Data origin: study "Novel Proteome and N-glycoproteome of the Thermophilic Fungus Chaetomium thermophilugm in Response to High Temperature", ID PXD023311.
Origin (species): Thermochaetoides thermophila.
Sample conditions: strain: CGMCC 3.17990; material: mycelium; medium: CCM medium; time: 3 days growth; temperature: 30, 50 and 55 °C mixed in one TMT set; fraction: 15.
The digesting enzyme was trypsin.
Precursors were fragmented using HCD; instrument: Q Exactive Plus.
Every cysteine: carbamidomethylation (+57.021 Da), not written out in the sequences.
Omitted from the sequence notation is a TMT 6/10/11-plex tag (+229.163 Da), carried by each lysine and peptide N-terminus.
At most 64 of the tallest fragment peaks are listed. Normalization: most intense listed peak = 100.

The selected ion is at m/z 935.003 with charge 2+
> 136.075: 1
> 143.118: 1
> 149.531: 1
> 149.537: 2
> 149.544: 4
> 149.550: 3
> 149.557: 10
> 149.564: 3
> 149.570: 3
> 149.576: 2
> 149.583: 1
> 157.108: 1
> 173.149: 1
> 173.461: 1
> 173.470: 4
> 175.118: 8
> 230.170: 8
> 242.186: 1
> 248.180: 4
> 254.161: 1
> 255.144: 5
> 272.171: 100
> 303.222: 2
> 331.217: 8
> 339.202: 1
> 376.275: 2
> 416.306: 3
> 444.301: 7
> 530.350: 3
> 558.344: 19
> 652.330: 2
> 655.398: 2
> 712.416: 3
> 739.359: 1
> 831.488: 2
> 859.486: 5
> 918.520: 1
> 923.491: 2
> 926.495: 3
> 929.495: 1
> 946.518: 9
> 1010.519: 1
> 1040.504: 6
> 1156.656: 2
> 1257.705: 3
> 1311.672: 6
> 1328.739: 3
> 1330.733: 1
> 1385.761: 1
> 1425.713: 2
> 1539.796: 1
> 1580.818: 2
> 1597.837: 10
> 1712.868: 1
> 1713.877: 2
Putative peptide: TLNPGFSPLTAGPDPR - firm, 99%
Molecular formula: C81[13C]4H134N21[15N]O25
Bond coverage: 13 of 15
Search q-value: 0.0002
From protein: 2-methoxy-6-polyprenyl-1,4-benzoquinol methylase, mitochondrial (COQ5, G0S8V1)
Position in protein: 124-139
Protein's organism: Chaetomium thermophilum
Observed mass: 1867.991 Da
Order not fixed by the main ion series: P8-L9, P13-D14
Annotated peaks: 157.108 = y1-H2O; 175.118 = y1; 230.170 = whole tag; 254.161 = y2-H2O; 255.144 = y2-NH3; 272.171 = y2; 303.222 = a1; 331.217 = b1; 416.306 = a2; 444.301 = b2; 530.350 = a3; 558.344 = b3; 655.398 = b4; 712.416 = b5; 831.488 = a6; 859.486 = b6; 918.520 = a7; 923.491 = y9; 926.495 = parent-NH3 2+; 929.495 = b7-NH3; 946.518 = b7; 1010.519 = y10; 1156.656 = b9; 1257.705 = b10; 1311.672 = y13; 1328.739 = b11; 1385.761 = b12; 1425.713 = y14; 1580.818 = b14-NH3; 1597.837 = b14